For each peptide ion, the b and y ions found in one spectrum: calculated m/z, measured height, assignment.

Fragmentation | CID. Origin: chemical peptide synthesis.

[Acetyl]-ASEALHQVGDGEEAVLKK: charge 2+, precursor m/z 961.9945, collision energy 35
m/z 275.208; y 0.020; assignment y2
m/z 330.130; y 0.140; assignment b3
m/z 388.292; y 0.120; assignment y3
m/z 401.167; y 0.380; assignment b4
m/z 468.233; y 0.010; assignment b9 2+
m/z 487.360; y 0.040; assignment y4
m/z 514.251; y 0.120; assignment b5
m/z 554.257; y 0.030; assignment b11 2+
m/z 558.397; y 0.130; assignment y5
m/z 618.778; y 0.040; assignment b12 2+
m/z 636.843; y 0.010; assignment y12 2+
m/z 651.310; y 0.360; assignment b6
m/z 683.299; y 0.070; assignment b13 2+
m/z 687.440; y 0.160; assignment y6
m/z 705.373; y 0.370; assignment y13 2+
m/z 718.818; y 0.080; assignment b14 2+
m/z 761.915; y 0.150; assignment y14 2+
m/z 768.352; y 0.050; assignment b15 2+
m/z 779.368; y 0.730; assignment b7
m/z 797.433; y 0.200; assignment y15 2+
m/z 816.483; y 0.030; assignment y7
m/z 861.955; y 0.070; assignment y16 2+
m/z 873.504; y 1.000; assignment y8
m/z 878.437; y 0.910; assignment b8
m/z 888.942; y 0.070; assignment b17 2+
m/z 905.471; y 0.150; assignment y17 2+
m/z 935.458; y 0.170; assignment b9
m/z 988.531; y 0.100; assignment y9
m/z 1045.552; y 0.780; assignment y10
m/z 1050.485; y 0.890; assignment b10
m/z 1107.506; y 0.070; assignment b11
m/z 1144.621; y 0.640; assignment y11
m/z 1236.549; y 0.190; assignment b12
m/z 1272.679; y 0.290; assignment y12
m/z 1365.592; y 0.190; assignment b13
m/z 1409.738; y 0.370; assignment y13
m/z 1436.629; y 0.220; assignment b14
m/z 1522.822; y 0.060; assignment y14
m/z 1535.697; y 0.430; assignment b15
m/z 1593.859; y 0.010; assignment y15
m/z 1648.781; y 0.310; assignment b16
m/z 1776.876; y 0.060; assignment b17

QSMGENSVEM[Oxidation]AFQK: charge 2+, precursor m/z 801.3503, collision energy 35
m/z 275.171; y 0.034; assignment y2
m/z 347.138; y 0.023; assignment b3
m/z 422.240; y 0.080; assignment y3
m/z 493.277; y 0.114; assignment y4
m/z 533.202; y 0.023; assignment b5
m/z 535.253; y 0.023; assignment y9 2+
m/z 599.774; y 0.045; assignment y10 2+
m/z 628.285; y 0.114; assignment y11 2+
m/z 640.312; y 0.136; assignment y5
m/z 647.245; y 0.023; assignment b6
m/z 693.805; y 0.114; assignment y12 2+
m/z 734.277; y 0.034; assignment b7
m/z 737.321; y 0.125; assignment y13 2+
m/z 769.355; y 1.000; assignment y6
m/z 833.346; y 0.011; assignment b8
m/z 868.423; y 0.125; assignment y7
m/z 955.455; y 0.182; assignment y8
m/z 962.388; y 0.023; assignment b9
m/z 1069.498; y 0.261; assignment y9
m/z 1109.424; y 0.023; assignment b10
m/z 1180.461; y 0.023; assignment b11
m/z 1198.541; y 0.045; assignment y10
m/z 1255.562; y 0.102; assignment y11
m/z 1327.529; y 0.034; assignment b12
m/z 1386.603; y 0.045; assignment y12
m/z 1455.588; y 0.034; assignment b13

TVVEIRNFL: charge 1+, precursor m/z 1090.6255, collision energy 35
m/z 429.234; y 0.060; assignment b4
m/z 542.318; y 0.030; assignment b5
m/z 549.314; y 0.130; assignment y4
m/z 662.398; y 1.000; assignment y5
m/z 698.420; y 0.230; assignment b6
m/z 791.441; y 0.020; assignment y6
m/z 812.462; y 0.120; assignment b7
m/z 890.509; y 0.060; assignment y7
m/z 959.531; y 0.710; assignment b8
m/z 989.578; y 0.020; assignment y8

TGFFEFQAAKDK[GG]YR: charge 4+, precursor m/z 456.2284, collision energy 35
m/z 159.076; y 0.010; assignment b2
m/z 306.145; y 0.040; assignment b3
m/z 322.510; y 0.040; assignment y7 3+
m/z 412.225; y 0.040; assignment y5 2+
m/z 414.219; y 0.210; assignment y9 3+
m/z 447.743; y 0.230; assignment y6 2+
m/z 483.262; y 1.000; assignment y7 2+
m/z 506.256; y 0.120; assignment y11 3+
m/z 547.291; y 0.410; assignment y8 2+
m/z 549.932; y 0.020; assignment b13 3+
m/z 555.279; y 0.280; assignment y12 3+
m/z 564.280; y 0.050; assignment b10 2+
m/z 574.286; y 0.070; assignment y13 3+
m/z 582.256; y 0.220; assignment b5
m/z 620.825; y 0.080; assignment y9 2+
m/z 621.793; y 0.020; assignment b11 2+
m/z 685.347; y 0.030; assignment y10 2+
m/z 729.324; y 0.060; assignment b6
m/z 758.881; y 0.010; assignment y11 2+
m/z 857.383; y 0.020; assignment b7

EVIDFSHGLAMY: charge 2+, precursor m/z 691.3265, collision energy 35
m/z 229.118; y 0.060; assignment b2
m/z 313.122; y 0.370; assignment y2
m/z 342.202; y 0.030; assignment b3
m/z 384.159; y 0.210; assignment y3
m/z 457.229; y 0.030; assignment b4
m/z 499.751; y 0.020; assignment b9 2+
m/z 535.269; y 0.380; assignment b10 2+
m/z 554.264; y 0.050; assignment y5
m/z 577.271; y 0.100; assignment y10 2+
m/z 600.790; y 0.830; assignment b11 2+
m/z 604.298; y 0.050; assignment b5
m/z 778.355; y 0.180; assignment y7
m/z 828.389; y 0.030; assignment b7
m/z 925.424; y 0.110; assignment y8
m/z 998.494; y 0.640; assignment b9
m/z 1040.451; y 0.210; assignment y9
m/z 1069.531; y 1.000; assignment b10
m/z 1153.535; y 0.170; assignment y10
m/z 1200.572; y 0.490; assignment b11

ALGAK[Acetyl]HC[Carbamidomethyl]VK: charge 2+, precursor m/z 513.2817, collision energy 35
m/z 147.113; y 0.010; assignment y1
m/z 185.128; y 0.050; assignment b2
m/z 242.150; y 0.060; assignment b3
m/z 246.181; y 0.020; assignment y2
m/z 313.187; y 0.030; assignment b4
m/z 357.192; y 0.050; assignment y5 2+
m/z 390.695; y 0.010; assignment b7 2+
m/z 392.710; y 0.070; assignment y6 2+
m/z 406.212; y 0.110; assignment y3
m/z 421.221; y 1.000; assignment y7 2+
m/z 440.229; y 0.020; assignment b8 2+
m/z 477.763; y 0.260; assignment y8 2+
m/z 483.293; y 0.060; assignment b5
m/z 543.271; y 0.210; assignment y4
m/z 620.352; y 0.060; assignment b6
m/z 713.376; y 0.170; assignment y5
m/z 780.382; y 0.040; assignment b7
m/z 784.413; y 0.060; assignment y6
m/z 841.435; y 0.400; assignment y7
m/z 879.451; y 0.150; assignment b8

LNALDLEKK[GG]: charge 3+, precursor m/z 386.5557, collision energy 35
m/z 228.134; y 0.310; assignment b2
m/z 259.650; y 0.010; assignment y3 2+
m/z 261.156; y 0.040; assignment y1
m/z 299.171; y 0.110; assignment b3
m/z 316.192; y 0.110; assignment y4 2+
m/z 373.706; y 0.180; assignment y5 2+
m/z 412.255; y 0.010; assignment b4
m/z 430.248; y 0.180; assignment y6 2+
m/z 449.256; y 0.010; assignment b8 2+
m/z 465.766; y 1.000; assignment y7 2+
m/z 518.293; y 0.120; assignment y3
m/z 522.788; y 0.820; assignment y8 2+
m/z 527.282; y 0.080; assignment b5
m/z 631.377; y 0.060; assignment y4
m/z 640.366; y 0.060; assignment b6
m/z 746.404; y 0.170; assignment y5
m/z 859.488; y 0.030; assignment y6

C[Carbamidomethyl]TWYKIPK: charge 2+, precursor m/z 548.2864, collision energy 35
m/z 243.176; y 0.010; assignment y4 2+
m/z 244.166; y 0.720; assignment y2
m/z 262.086; y 0.130; assignment b2
m/z 324.708; y 0.010; assignment y5 2+
m/z 357.250; y 0.210; assignment y3
m/z 417.747; y 0.200; assignment y6 2+
m/z 426.707; y 0.010; assignment b6 2+
m/z 448.165; y 0.160; assignment b3
m/z 468.271; y 0.100; assignment y7 2+
m/z 475.234; y 0.070; assignment b7 2+
m/z 485.345; y 0.550; assignment y4
m/z 611.228; y 0.120; assignment b4
m/z 648.408; y 0.390; assignment y5
m/z 739.323; y 0.180; assignment b5
m/z 834.487; y 0.900; assignment y6
m/z 852.407; y 1.000; assignment b6
m/z 935.535; y 0.030; assignment y7
m/z 949.460; y 0.160; assignment b7

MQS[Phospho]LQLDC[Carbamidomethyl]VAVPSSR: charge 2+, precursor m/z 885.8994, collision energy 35
m/z 446.236; y 1.000; assignment y4
m/z 545.304; y 0.130; assignment y5
m/z 616.341; y 0.140; assignment y6
m/z 668.247; y 0.030; assignment b5
m/z 715.410; y 0.030; assignment y7
m/z 756.350; y 0.010; assignment y13 2+
m/z 781.331; y 0.020; assignment b6
m/z 875.440; y 0.040; assignment y8
m/z 896.358; y 0.010; assignment b7
m/z 990.467; y 0.080; assignment y9
m/z 1103.551; y 0.080; assignment y10
m/z 1155.457; y 0.020; assignment b9
m/z 1226.495; y 0.060; assignment b10
m/z 1231.610; y 0.060; assignment y11
m/z 1325.563; y 0.350; assignment b11
m/z 1344.694; y 0.010; assignment y12
m/z 1511.692; y 0.020; assignment y13

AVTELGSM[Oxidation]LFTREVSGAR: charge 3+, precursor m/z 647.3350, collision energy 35
m/z 272.160; y 0.020; assignment b3
m/z 303.178; y 0.070; assignment y3
m/z 387.714; y 0.060; assignment y7 2+
m/z 390.210; y 0.300; assignment y4
m/z 401.203; y 0.050; assignment b4
m/z 438.238; y 0.140; assignment y8 2+
m/z 489.278; y 0.090; assignment y5
m/z 511.773; y 0.140; assignment y9 2+
m/z 514.287; y 0.190; assignment b5
m/z 568.315; y 0.040; assignment y10 2+
m/z 571.309; y 0.040; assignment b6
m/z 618.321; y 0.180; assignment y6
m/z 641.832; y 0.020; assignment y11 2+
m/z 661.842; y 0.060; assignment b12 2+
m/z 685.348; y 0.120; assignment y12 2+
m/z 713.859; y 0.770; assignment y13 2+
m/z 726.364; y 0.180; assignment b13 2+
m/z 770.401; y 0.320; assignment y14 2+
m/z 775.898; y 0.350; assignment b14 2+
m/z 805.376; y 0.020; assignment b8
m/z 819.414; y 0.210; assignment b15 2+
m/z 834.922; y 0.240; assignment y15 2+
m/z 883.443; y 0.010; assignment b17 2+
m/z 885.446; y 1.000; assignment y16 2+
m/z 918.460; y 0.040; assignment b9
m/z 1065.529; y 0.050; assignment b10
m/z 1166.576; y 0.020; assignment b11

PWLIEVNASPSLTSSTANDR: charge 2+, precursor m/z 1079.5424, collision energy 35
m/z 397.223; y 0.120; assignment b3
m/z 404.189; y 0.020; assignment y3
m/z 475.226; y 0.040; assignment y4
m/z 510.307; y 0.080; assignment b4
m/z 526.254; y 0.020; assignment y10 2+
m/z 576.274; y 0.050; assignment y5
m/z 639.350; y 0.140; assignment b5
m/z 663.306; y 0.070; assignment y6
m/z 710.837; y 0.030; assignment y14 2+
m/z 738.419; y 0.200; assignment b6
m/z 750.338; y 0.130; assignment y7
m/z 824.892; y 0.020; assignment y16 2+
m/z 851.385; y 0.200; assignment y8
m/z 852.461; y 0.170; assignment b7
m/z 881.434; y 0.020; assignment y17 2+
m/z 923.499; y 0.240; assignment b8
m/z 964.469; y 0.050; assignment y9
m/z 1010.531; y 0.260; assignment b9
m/z 1051.501; y 0.030; assignment y10
m/z 1148.554; y 1.000; assignment y11
m/z 1194.615; y 0.020; assignment b11
m/z 1235.586; y 0.680; assignment y12
m/z 1306.623; y 0.270; assignment y13
m/z 1307.699; y 0.250; assignment b12
m/z 1408.747; y 0.050; assignment b13
m/z 1420.666; y 0.460; assignment y14
m/z 1495.779; y 0.020; assignment b14
m/z 1519.735; y 0.180; assignment y15
m/z 1648.777; y 0.120; assignment y16
m/z 1754.896; y 0.010; assignment b17
m/z 1761.861; y 0.050; assignment y17
m/z 1874.945; y 0.020; assignment y18
m/z 1983.966; y 0.020; assignment b19

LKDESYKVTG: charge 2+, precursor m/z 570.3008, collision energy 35
m/z 177.087; y 0.090; assignment y2
m/z 242.186; y 0.200; assignment b2
m/z 276.155; y 0.050; assignment y3
m/z 357.213; y 0.130; assignment b3
m/z 404.250; y 0.100; assignment y4
m/z 432.727; y 0.030; assignment b7 2+
m/z 449.711; y 0.020; assignment y8 2+
m/z 482.261; y 0.390; assignment b8 2+
m/z 486.256; y 0.100; assignment b4
m/z 513.759; y 0.300; assignment y9 2+
m/z 532.785; y 0.690; assignment b9 2+
m/z 654.346; y 0.200; assignment y6
m/z 736.351; y 0.170; assignment b6
m/z 783.388; y 0.200; assignment y7
m/z 864.446; y 0.230; assignment b7
m/z 898.415; y 1.000; assignment y8
m/z 963.515; y 0.400; assignment b8
m/z 1026.510; y 0.010; assignment y9

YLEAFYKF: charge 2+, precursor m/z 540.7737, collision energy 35
m/z 166.086; y 0.120; assignment y1
m/z 277.155; y 0.400; assignment b2
m/z 294.181; y 0.080; assignment y2
m/z 402.700; y 0.020; assignment y6 2+
m/z 406.197; y 0.120; assignment b3
m/z 457.245; y 0.150; assignment y3
m/z 458.234; y 0.110; assignment b7 2+
m/z 459.242; y 0.410; assignment y7 2+
m/z 477.234; y 0.120; assignment b4
m/z 604.313; y 0.200; assignment y4
m/z 624.303; y 0.100; assignment b5
m/z 675.350; y 0.310; assignment y5
m/z 787.366; y 0.250; assignment b6
m/z 804.393; y 1.000; assignment y6
m/z 915.461; y 0.260; assignment b7
m/z 917.477; y 0.050; assignment y7